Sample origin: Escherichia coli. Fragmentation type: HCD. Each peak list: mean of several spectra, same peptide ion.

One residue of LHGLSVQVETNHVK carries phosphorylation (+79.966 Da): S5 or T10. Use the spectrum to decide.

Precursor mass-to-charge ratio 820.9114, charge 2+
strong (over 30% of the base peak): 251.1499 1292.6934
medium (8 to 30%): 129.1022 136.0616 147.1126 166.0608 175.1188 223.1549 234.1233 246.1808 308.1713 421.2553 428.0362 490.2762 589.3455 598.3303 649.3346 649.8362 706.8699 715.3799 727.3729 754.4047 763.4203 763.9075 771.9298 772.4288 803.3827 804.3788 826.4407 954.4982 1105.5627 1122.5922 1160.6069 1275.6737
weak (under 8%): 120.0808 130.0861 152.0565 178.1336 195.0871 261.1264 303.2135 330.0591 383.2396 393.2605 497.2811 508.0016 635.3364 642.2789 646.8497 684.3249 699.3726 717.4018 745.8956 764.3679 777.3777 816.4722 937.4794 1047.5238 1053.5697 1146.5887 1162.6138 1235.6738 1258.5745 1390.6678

Modification at S5 explains y6 at 727.3729, y7 at 826.4407 and y8 at 954.4982; modification at T10 does not. The answer is S5, corresponding to LHGLS[+79.9663]VQVETNHVK.

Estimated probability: 99%
Matched peaks: 129.1022 y1-H2O, 130.0861 y1-NH3, 147.1126 y1, 195.0871 HG internal, 223.1549 a2, 246.1808 y2, 251.1499 b2, 308.1713 b3, 383.2396 y3, 393.2605 a4, 421.2553 b4, 490.2762 b5-H3PO4, 497.2811 y4, 589.3455 b6-H3PO4, 598.3303 y5, 646.8497 y12-H3PO4++, 649.3346 b12-H3PO4++, 649.8362 b12-H3PO4++ isotope, 715.3799 y13-H3PO4++, 717.4018 b7-H3PO4, 727.3729 y6, 764.3679 y13++, 816.4722 b8-H3PO4, 826.4407 y7, 937.4794 y8-NH3, 954.4982 y8, 1053.5697 y9, 1122.5922 y10-H3PO4, 1160.6069 b11-H3PO4, 1235.6738 y11-H3PO4, 1258.5745 b11, 1292.6934 y12-H3PO4, 1390.6678 y12